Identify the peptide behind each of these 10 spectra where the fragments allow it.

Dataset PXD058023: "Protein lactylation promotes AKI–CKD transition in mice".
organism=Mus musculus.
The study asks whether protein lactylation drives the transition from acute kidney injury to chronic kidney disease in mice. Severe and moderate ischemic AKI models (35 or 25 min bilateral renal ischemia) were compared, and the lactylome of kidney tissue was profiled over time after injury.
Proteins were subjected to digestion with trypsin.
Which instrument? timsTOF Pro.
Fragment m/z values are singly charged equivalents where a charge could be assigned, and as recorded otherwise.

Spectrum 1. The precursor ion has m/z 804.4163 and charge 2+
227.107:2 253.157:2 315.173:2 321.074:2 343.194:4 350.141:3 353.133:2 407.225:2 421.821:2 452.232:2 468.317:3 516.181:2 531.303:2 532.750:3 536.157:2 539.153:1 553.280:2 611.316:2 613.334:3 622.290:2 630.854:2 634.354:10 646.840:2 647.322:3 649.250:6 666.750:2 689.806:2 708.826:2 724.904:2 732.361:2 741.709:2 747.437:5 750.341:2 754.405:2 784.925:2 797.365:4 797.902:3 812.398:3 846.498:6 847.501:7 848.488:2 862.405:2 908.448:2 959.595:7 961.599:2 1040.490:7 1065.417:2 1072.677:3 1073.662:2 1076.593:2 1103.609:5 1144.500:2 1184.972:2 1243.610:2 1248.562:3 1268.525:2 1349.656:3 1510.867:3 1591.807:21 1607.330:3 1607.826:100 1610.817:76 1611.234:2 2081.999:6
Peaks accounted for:
- y5+, 634.354
- y6+, 747.437
- y7+, 846.498
- y8+, 959.595
- y9+, 1072.677
- b2+, 321.074
- b5+, 536.157
- b6+, 649.250
- parent+, 1607.826
Rank 1: C(cam)C(cam)SGAIIVLTK(hib)SGR
Estimated confidence: 0.35
Alternative assignments: none in contention
Observed mass: 1606.818 Da

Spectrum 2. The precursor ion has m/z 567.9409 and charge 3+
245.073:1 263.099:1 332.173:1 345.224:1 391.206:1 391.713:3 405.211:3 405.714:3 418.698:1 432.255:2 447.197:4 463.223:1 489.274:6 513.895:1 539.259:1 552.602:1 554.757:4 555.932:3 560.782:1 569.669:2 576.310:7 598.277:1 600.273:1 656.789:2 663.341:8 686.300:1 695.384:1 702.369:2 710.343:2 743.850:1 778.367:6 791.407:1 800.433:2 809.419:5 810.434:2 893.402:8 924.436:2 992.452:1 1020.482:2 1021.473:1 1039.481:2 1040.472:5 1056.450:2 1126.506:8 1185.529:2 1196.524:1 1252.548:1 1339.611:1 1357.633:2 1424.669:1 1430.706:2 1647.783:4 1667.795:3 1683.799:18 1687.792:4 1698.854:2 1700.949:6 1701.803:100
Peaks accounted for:
- y3+, 345.224
- y4+, 432.255
- y5+, 489.274
- y6+, 576.310
- y7+, 663.341
- y7++, 332.173
- y8+, 778.367
- y9+, 893.402
- y9++, 447.197
- y10+, 992.452
- y13+, 1430.706
- b6+, 710.343
- b7+, 809.419
- b7++, 405.211
- b8+, 924.436
- b9+, 1039.481
- b10+, 1126.506
- b7-H2O+, 791.407
- b9-H2O+, 1021.473
- b10-H2O++, 554.757
- b11-NH3+, 1196.524
- b12-H2O+, 1252.548
- parent+, 1701.803
Rank 1: N(deam)GVSHK(hib)VDDSSGSIGR
Estimated confidence: 0.90
Alternative assignments: none in contention
Molecular formula: C68H112N22O29
Intensity explained: 68%
Observed mass: 1700.801 Da
Order taken from the database: N1-V3, S4-K6, I14-R16

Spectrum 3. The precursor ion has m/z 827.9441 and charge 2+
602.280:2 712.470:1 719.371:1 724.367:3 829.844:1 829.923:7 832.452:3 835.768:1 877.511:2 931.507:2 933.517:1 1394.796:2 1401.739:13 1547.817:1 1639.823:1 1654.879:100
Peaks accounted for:
- y5+, 719.371
- y6+, 832.452
- y7+, 931.507
- y11+, 1401.739
- b7+, 724.367
- parent+, 1654.879
Rank 1: PGVPMEIVLNK(hib)ESR
Estimated confidence: 0.40
Alternative assignments: none in contention
Observed mass: 1653.874 Da

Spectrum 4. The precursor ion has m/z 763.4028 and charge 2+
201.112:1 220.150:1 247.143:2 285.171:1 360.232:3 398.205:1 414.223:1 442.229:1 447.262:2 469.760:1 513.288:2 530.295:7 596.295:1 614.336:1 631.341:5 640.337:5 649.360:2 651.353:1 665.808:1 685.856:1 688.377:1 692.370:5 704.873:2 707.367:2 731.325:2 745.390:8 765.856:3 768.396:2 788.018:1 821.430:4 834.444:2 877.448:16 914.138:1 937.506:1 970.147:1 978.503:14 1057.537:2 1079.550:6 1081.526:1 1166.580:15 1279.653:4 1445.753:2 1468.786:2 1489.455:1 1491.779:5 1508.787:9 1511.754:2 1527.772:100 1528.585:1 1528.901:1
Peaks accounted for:
- y5+, 692.370
- y8+, 877.448
- y9+, 978.503
- y10+, 1079.550
- y11+, 1166.580
- y12+, 1279.653
- y12++, 640.337
- b2+, 247.143
- b3+, 360.232
- b4+, 447.262
- b6+, 649.360
- b9+, 834.444
- y13-H2O++, 704.873
- b5-H2O+, 530.295
- b6-H2O+, 631.341
- b7-H2O+, 688.377
- b8-H2O+, 745.390
Rank 1: VFLSTTGGAW(diox)VISR
Estimated confidence: 0.35
Alternative assignments: none in contention
Observed mass: 1524.791 Da

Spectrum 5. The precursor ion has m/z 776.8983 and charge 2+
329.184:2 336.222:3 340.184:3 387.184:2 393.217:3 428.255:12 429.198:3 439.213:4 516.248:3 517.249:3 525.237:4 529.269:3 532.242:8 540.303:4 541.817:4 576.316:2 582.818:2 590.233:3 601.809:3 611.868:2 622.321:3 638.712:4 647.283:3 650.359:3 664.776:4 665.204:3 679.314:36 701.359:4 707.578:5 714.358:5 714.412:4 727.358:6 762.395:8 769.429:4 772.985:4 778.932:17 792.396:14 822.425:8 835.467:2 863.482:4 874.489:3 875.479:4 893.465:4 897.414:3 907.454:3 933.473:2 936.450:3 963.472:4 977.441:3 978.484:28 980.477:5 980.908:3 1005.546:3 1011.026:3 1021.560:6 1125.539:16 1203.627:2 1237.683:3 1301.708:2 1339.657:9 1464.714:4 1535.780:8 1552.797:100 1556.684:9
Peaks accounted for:
- y5+, 532.242
- y6+, 679.314
- y7+, 792.396
- y8+, 978.484
- y9+, 1125.539
- y10+, 1339.657
- y11++, 727.358
- b3+, 428.255
- b6+, 874.489
- b7+, 1021.560
Rank 1: VNK(hib)FWLFGGNER
Estimated confidence: 0.90
Alternative assignments: none in contention
Molecular formula: C73H105N19O19
Intensity explained: 31%
Observed mass: 1551.782 Da
Order taken from the database: G8-R12

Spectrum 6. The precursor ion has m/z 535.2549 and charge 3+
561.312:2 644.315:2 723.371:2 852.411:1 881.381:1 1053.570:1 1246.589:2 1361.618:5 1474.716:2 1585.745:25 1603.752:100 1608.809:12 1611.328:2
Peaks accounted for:
- y5+, 723.371
- y9+, 1246.589
- y10+, 1361.618
- y11+, 1474.716
- b7+, 881.381
- parent+, 1603.752
Rank 1: ELDDRDHYGNK(hib)R
Estimated confidence: 0.25
Alternative assignments: none in contention
Observed mass: 1602.743 Da

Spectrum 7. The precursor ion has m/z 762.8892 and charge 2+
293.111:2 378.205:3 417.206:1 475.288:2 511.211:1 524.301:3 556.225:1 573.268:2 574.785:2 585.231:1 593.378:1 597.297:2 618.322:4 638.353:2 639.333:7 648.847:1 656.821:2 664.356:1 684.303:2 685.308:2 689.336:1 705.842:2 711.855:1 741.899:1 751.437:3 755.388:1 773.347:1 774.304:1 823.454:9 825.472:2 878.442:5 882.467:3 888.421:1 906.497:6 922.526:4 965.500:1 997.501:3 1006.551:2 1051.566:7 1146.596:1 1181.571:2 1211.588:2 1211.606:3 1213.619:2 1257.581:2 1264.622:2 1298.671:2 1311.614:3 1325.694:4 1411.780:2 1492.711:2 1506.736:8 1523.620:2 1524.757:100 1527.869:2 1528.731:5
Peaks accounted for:
- y3+, 524.301
- y4+, 639.333
- y6+, 823.454
- y7+, 922.526
- y8+, 1051.566
- y9+, 1211.606
- b7+, 773.347
- y9-H2O++, 597.297
- b5-H2O+, 585.231
- b6-H2O+, 684.303
- parent+, 1524.757
Rank 1: EAIC(cam)EVALDYK(hib)K
Estimated confidence: 0.60
Alternative assignments: EAIC(cam)EVALDYKK(hib) (confidence 0.25)
Observed mass: 1523.764 Da

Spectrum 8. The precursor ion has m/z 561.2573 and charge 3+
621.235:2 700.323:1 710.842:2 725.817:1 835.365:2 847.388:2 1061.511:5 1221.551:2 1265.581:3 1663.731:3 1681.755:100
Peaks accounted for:
- y5+, 621.235
- y6+, 835.365
- y11++, 710.842
- b6+, 700.323
- b7+, 847.388
- b8+, 1061.511
- b9+, 1221.551
- b11++, 725.817
- parent+, 1681.755
Rank 1: TC(cam)RPGQFK(hib)C(cam)NN(deam)GR
Estimated confidence: 0.35
Alternative assignments: TC(cam)RPGQFK(hib)C(cam)N(deam)NGR (confidence 0.05)
Observed mass: 1680.750 Da

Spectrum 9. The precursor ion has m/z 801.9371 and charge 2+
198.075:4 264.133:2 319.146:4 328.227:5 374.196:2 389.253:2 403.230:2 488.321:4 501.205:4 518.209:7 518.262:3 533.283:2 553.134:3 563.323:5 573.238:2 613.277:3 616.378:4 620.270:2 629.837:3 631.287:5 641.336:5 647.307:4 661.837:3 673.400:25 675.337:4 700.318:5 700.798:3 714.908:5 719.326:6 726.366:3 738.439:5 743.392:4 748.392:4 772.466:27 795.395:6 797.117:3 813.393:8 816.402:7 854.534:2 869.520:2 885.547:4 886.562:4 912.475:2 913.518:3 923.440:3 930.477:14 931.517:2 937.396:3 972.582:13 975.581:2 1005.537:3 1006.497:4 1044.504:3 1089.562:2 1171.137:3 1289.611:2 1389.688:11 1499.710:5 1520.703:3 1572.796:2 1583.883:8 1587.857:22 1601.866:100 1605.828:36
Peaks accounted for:
- y2+, 389.253
- y3+, 488.321
- y4+, 616.378
- y5+, 673.400
- y6+, 772.466
- y7+, 885.547
- y8+, 972.582
- y12++, 714.908
- b5+, 518.209
- b6+, 631.287
- b9+, 930.477
- b6-H2O+, 613.277
- b7-H2O+, 700.318
- b8-H2O+, 813.393
- b9-H2O+, 912.475
Rank 1: SSLDDLSIVGQVK(hib)R
Estimated confidence: 0.90
Alternative assignments: none in contention
Molecular formula: C68H119N19O25
Intensity explained: 28%
Observed mass: 1601.860 Da
Order taken from the database: L3-D5, K13-R14

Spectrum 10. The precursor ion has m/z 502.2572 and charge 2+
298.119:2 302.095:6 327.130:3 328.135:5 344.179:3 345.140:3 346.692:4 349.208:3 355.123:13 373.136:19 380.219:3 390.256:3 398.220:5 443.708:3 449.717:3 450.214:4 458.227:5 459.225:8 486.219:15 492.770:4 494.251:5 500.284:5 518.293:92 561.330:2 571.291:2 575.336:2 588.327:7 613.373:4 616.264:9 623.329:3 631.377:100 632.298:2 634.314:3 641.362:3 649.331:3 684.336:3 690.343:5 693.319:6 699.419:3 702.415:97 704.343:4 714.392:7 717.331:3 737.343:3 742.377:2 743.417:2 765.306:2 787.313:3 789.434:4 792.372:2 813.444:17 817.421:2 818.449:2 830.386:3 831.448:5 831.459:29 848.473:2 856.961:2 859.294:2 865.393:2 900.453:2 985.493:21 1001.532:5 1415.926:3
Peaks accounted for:
- y3+, 518.293
- y4+, 631.377
- y5+, 702.415
- y6+, 831.459
- b3+, 302.095
- b4+, 373.136
- b5+, 486.219
- y3-H2O+, 500.284
- y4-H2O+, 613.373
- y6-H2O+, 813.444
- b4-H2O+, 355.123
- a4+, 345.140
- a5+, 458.227
- int EK(hib), 344.179
Rank 1: GDEALEK(hib)R
Estimated confidence: 0.90
Alternative assignments: none in contention
Molecular formula: C41H70N12O17
Intensity explained: 68%
Observed mass: 1002.500 Da
Order taken from the database: G1-D2, E6-R8